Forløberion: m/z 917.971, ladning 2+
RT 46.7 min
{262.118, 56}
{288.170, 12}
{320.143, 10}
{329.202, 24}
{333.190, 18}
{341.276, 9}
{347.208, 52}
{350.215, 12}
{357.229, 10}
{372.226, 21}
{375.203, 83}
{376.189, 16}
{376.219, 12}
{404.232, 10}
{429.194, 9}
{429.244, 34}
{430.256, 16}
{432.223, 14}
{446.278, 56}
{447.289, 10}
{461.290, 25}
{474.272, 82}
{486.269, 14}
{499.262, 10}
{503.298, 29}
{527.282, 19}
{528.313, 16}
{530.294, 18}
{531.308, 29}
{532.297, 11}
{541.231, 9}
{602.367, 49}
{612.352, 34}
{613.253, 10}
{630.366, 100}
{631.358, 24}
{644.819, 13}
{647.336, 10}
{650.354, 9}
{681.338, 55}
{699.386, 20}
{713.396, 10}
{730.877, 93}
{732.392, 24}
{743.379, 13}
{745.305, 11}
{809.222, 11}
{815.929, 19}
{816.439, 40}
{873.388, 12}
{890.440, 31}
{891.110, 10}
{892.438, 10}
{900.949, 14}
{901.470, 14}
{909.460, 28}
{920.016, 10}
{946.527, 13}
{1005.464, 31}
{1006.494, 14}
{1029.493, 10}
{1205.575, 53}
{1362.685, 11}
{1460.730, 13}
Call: GFGIVGVSLDENADKWK - firm, 99%
Mods: none; Formula: C83H127N21O26; Monoisotopic mass: 1833.9261 Da; Explained intensity: 58%; Cleavages seen: 9 of 16
Assigned peaks:
333.190,y2
461.290,y3
890.440,y7
1005.464,y8
1205.575,y10
681.338,y12^2
1460.730,y13
730.877,y13^2
815.929,y15^2
262.118,b3
375.203,b4
474.272,b5
630.366,b7
743.379,y6-H2O
612.352,b7-H2O
699.386,b8-H2O
347.208,a4
446.278,a5
602.367,a7
909.460,prec-NH3^2

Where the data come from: Derived from Phocaeicola dorei CL02T00C15. Cleavage enzyme: trypsin. The instrument used was timsTOF Pro.